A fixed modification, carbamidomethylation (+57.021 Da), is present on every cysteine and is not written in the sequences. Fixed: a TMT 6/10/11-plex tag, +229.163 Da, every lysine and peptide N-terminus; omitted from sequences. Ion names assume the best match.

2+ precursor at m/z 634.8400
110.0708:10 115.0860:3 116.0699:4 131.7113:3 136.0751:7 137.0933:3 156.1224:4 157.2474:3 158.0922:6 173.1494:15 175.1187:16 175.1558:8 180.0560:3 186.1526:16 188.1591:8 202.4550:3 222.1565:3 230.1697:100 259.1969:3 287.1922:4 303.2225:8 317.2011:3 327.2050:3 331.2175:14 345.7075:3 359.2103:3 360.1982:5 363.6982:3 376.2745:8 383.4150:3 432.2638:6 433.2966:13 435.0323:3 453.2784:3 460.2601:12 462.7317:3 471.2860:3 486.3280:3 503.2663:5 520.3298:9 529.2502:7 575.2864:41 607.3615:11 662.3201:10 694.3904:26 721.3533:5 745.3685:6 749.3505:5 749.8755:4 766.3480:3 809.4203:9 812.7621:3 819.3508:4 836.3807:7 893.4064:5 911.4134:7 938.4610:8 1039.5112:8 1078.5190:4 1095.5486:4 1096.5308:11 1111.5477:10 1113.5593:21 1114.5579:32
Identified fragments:
376.2745: y1
433.2966: y2
520.3298: y3
607.3615: y4
694.3904: y5
809.4203: y6
938.4610: y7
331.2175: b1
460.2601: b2
575.2864: b3
662.3201: b4
749.3505: b5
836.3807: b6
893.4064: b7
303.2225: a1
432.2638: a2
721.3533: a5
230.1697: tag ion
Suggested sequence: TEDSSSGK 0.99
Modifications: only the fixed ones; Monoisotopic mass: 1267.6662 Da; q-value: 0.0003; Neutral mass: 1267.665 Da

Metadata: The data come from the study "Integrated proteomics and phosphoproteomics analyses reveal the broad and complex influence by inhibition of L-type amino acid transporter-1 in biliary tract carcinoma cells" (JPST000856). Species: Homo sapiens. Conditions of this sample: strain: HuCCT1; material: biliary tract cancer cells; extract: whole proteome. The digest was prepared with trypsin. Mass spectrometer: Q Exactive.